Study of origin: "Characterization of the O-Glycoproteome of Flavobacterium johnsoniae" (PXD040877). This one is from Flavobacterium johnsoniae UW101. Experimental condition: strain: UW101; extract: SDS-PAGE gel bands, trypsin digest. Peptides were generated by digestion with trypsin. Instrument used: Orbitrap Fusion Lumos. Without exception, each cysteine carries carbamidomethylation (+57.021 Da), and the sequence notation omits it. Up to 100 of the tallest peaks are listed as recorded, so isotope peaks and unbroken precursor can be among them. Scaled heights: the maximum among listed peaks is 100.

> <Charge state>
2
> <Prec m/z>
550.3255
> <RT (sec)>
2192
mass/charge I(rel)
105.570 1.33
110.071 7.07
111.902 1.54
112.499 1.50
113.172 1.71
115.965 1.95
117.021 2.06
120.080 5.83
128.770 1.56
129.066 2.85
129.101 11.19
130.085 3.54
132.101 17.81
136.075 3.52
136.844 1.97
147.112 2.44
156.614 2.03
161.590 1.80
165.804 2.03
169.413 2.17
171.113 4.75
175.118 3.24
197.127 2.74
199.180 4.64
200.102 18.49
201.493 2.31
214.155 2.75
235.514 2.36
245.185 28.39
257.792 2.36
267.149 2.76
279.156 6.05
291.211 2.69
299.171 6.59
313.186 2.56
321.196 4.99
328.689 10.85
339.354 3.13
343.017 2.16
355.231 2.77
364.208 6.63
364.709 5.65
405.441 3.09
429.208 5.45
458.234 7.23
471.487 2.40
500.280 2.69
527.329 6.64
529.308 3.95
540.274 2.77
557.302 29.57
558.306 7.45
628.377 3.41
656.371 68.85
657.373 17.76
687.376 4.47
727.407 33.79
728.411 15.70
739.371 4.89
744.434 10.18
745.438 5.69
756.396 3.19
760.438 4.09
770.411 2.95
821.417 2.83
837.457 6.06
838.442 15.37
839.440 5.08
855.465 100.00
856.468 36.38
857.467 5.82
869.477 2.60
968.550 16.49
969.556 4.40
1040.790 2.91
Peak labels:
m/z 132.101: y1
m/z 171.113: internal AV
m/z 200.102: internal AQ
m/z 245.185: y2
m/z 279.156: b6²⁺
m/z 299.171: internal VAQ
m/z 313.186: internal AQL
m/z 328.689: b7²⁺
m/z 355.231: y3-H2O
m/z 364.208: b8²⁺
m/z 364.709: b8²⁺ M+1
m/z 458.234: b5
m/z 529.308: a6
m/z 540.274: b6-NH3
m/z 557.302: b6
m/z 558.306: b6 M+1
m/z 628.377: a7
m/z 656.371: b7
m/z 657.373: b7 M+1
m/z 727.407: b8
m/z 728.411: b8 M+1
m/z 837.457: b9-H2O
m/z 838.442: b9-NH3
m/z 839.440: b9-NH3 M+1
m/z 855.465: b9
m/z 856.468: b9 M+1
m/z 857.467: b9 M+2
m/z 968.550: b10
m/z 969.556: b10 M+1
What it could be:
* KGSNAVVAQLI | 0.99
Chemical formula: C48H86N14O15
Theoretical neutral mass: 1098.6397 Da
Mass error: -3.0 ppm
Backbone bonds with an ion: 6 of 10
Protein match: 4Fe-4S ferredoxin, iron-sulfur binding domain protein (Fjoh_1635, A5FJF2)
Residues: 383-393
Protein's organism: Flavobacterium johnsoniae
Measured neutral mass: 1098.636 Da
Termini: one end was not made by the enzyme
Residues whose order the peaks leave open: K1-A5